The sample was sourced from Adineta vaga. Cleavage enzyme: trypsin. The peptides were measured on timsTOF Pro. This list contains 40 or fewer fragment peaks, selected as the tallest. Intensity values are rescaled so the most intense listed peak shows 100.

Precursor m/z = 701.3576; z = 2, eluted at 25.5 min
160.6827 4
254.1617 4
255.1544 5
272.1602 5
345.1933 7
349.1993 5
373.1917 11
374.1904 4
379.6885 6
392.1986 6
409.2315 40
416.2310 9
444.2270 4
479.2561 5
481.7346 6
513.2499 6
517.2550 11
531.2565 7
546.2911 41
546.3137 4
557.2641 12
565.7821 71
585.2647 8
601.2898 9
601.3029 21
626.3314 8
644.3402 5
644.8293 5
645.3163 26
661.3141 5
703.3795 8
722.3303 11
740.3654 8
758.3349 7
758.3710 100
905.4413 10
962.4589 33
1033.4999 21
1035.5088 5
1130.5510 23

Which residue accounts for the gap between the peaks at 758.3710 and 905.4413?
The spacing comes out at 147.0703. That corresponds to phenylalanine (F), residue mass 147.0684.

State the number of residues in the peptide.
13 residues.

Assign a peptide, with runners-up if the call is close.
LSAPAGFPDHPHR
Reliability: 99%
Close rivals: -

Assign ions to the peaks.
272.1602 [b3] | 379.6885 [y6++] | 409.2315 [y3] | 479.2561 [b6-H2O] | 481.7346 [y8++] | 517.2550 [y9++] | 546.2911 [y4] | 557.2641 [y10-NH3++] | 565.7821 [y10++] | 585.2647 [internal PAGFPD] | 601.3029 [y11++] | 626.3314 [b7-H2O] | 644.3402 [b7] | 661.3141 [y5] | 740.3654 [y6-H2O] | 758.3710 [y6] | 905.4413 [y7] | 962.4589 [y8] | 1033.4999 [y9] | 1130.5510 [y10]